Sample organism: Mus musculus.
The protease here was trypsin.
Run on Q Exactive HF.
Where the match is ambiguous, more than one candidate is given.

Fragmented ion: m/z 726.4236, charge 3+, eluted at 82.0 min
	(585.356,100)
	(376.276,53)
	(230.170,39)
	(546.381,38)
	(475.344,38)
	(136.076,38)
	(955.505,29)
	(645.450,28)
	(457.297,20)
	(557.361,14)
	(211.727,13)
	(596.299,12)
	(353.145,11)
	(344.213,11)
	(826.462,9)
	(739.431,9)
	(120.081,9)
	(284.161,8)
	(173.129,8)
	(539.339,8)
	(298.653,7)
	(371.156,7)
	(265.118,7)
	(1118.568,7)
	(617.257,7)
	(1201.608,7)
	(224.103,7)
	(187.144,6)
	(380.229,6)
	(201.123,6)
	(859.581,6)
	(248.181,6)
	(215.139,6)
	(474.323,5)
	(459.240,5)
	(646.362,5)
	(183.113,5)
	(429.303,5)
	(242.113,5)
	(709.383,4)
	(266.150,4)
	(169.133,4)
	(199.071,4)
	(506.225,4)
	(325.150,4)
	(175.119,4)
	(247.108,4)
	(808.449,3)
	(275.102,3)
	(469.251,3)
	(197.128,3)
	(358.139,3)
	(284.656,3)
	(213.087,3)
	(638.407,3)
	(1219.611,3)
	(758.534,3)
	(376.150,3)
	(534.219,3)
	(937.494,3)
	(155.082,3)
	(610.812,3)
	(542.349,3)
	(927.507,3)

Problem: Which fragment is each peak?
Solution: 376.28: y1 +K[+229.1629], 475.34: y2 +V, 546.38: y3 +A, 645.45: y4 +V, 758.53: y5 +L, 859.58: y6 +T, 344.21: b1 +[+229.1629]-N, 457.30: b2 +L, 585.36: b3 +Q, 739.43: b5 +PG, 826.46: b6 +S, 955.51: b7 +E, 1118.57: b8 +Y, 1219.61: b9 +T, 808.45: b6-H2O, 937.49: b7-H2O, 1201.61: b9-H2O, 429.30: a2, 557.36: a3, 927.51: a7, 155.08: internal PG, 173.13: internal TV-CO, 183.11: internal TV-H2O, 187.14: internal TL-CO, 197.13: internal TL-H2O, 201.12: internal TV, 215.14: internal TL, 224.10: internal PGS-H2O, 242.11: internal PGS, 247.11: internal YT-H2O, 265.12: internal YT, 371.16: internal PGSE, 534.22: internal PGSEY, 136.08: imm(Y), 230.17: tag ion

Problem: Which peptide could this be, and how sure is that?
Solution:
  [+229.1629]-NLQPGSEYTVTLVAVK[+229.1629]: near certain

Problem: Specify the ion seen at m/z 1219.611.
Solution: The ion b9 accounts for m/z 1219.611: the first 9 residues (NLQPGSEYT), charge 1+.